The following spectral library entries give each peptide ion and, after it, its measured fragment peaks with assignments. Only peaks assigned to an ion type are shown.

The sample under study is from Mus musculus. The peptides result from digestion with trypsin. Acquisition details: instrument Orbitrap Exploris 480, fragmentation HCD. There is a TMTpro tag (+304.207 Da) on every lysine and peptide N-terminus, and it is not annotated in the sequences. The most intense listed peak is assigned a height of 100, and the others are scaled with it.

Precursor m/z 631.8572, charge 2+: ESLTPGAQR
112.09 12 Imm-R-NH3
155.08 18 PG internal
158.09 17 y1-NH3
175.12 95 y1
226.12 30 PGA internal
286.15 22 y2-NH3
354.18 42 PGAQ internal
406.26 13 a1
434.26 29 b1
511.26 100 y5-NH3
521.29 30 b2
528.29 70 y5
612.31 13 y6-NH3
629.34 18 y6
634.38 46 b3
717.41 16 b4-H2O
735.42 65 b4
742.42 16 y7
829.46 83 y8
889.50 13 b6
Estimated probability: 0.99

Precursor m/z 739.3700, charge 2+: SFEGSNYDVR
136.08 5 Imm-Y
158.09 6 y1-NH3
175.12 33 y1
257.16 7 y2-NH3
274.19 100 y2
305.21 5 intact tag
372.19 2 y3-NH3
392.25 6 b1
539.32 4 b2
668.36 6 b3
725.38 4 b4
794.40 2 b5-H2O
810.38 12 y7
812.41 4 b5
926.46 4 b6
939.42 2 y8
1086.49 2 y9
1204.55 9 b8
Estimated probability: 0.99

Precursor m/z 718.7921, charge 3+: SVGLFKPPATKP
120.08 42 Imm-F
305.21 70 intact tag
392.25 26 b1
491.32 13 b2
548.34 21 b3
548.37 28 y2
605.40 28 ATK internal
620.90 57 b6 2+
649.42 17 y3
661.42 34 b4
720.46 12 y4
799.50 33 y5-H2O
808.49 28 b5
817.51 28 y5
914.57 100 y6
1240.80 18 b6
Estimated probability: 0.99